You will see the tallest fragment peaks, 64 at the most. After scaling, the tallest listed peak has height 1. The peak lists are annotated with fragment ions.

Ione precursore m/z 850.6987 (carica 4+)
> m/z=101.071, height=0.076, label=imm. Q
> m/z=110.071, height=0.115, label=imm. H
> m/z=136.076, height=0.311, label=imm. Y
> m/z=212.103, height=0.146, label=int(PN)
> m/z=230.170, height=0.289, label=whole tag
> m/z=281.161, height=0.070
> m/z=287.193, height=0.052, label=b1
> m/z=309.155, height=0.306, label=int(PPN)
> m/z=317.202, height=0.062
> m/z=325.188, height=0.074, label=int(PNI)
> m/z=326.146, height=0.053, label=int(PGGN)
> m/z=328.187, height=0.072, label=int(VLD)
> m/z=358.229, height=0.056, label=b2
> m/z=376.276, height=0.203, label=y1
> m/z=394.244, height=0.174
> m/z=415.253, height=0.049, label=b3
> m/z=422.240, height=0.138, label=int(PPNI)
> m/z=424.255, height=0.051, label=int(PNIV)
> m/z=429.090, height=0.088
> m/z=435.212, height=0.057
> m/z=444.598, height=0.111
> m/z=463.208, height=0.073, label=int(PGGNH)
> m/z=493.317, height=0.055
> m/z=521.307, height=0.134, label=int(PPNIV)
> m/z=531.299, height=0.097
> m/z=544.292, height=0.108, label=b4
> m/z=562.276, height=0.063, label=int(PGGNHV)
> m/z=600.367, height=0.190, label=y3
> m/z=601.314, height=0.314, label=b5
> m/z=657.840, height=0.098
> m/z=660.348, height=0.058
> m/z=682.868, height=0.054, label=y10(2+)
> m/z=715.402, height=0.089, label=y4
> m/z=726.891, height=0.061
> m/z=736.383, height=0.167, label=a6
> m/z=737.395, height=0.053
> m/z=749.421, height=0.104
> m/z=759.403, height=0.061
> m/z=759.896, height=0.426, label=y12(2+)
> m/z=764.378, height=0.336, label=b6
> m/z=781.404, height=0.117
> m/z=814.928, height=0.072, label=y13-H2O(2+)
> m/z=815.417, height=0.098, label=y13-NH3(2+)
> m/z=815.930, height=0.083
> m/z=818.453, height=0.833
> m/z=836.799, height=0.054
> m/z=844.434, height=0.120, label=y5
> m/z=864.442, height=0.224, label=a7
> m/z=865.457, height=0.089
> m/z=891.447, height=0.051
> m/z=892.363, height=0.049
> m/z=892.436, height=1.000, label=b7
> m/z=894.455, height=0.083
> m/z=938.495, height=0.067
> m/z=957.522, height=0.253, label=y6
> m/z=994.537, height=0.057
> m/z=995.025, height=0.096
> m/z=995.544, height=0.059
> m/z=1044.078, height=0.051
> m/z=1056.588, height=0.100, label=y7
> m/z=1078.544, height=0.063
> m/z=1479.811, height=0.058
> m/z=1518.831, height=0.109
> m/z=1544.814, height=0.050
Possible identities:
  [+229.1629]-GAGEGYQPPNIVLDIQPGGNHVIEDSHK[+229.1629]	very strong
Calculated monoisotopic mass: 3398.7625 Da
Share of listed intensity explained: 65%
Bond coverage: 15 of 27
From protein: Prolyl endopeptidase-like (Prepl, Q5HZA6)
Neutral mass: 3398.766 Da
Order taken from the database: P8-Q16, P17-G18, G19-H21, S26-H27

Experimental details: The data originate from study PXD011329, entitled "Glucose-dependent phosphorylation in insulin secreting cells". Source species: Rattus norvegicus. The sample: strain: INS-1E; material: cell lysate; medium: Krebs-Ringer bicarbonate HEPES buffer; multiplexed conditions: high glucose 16.7 mM and low glucose 2.5 mM at 5, 30 and 60 min. Protease for the digest: trypsin. Acquired on LTQ Orbitrap Elite.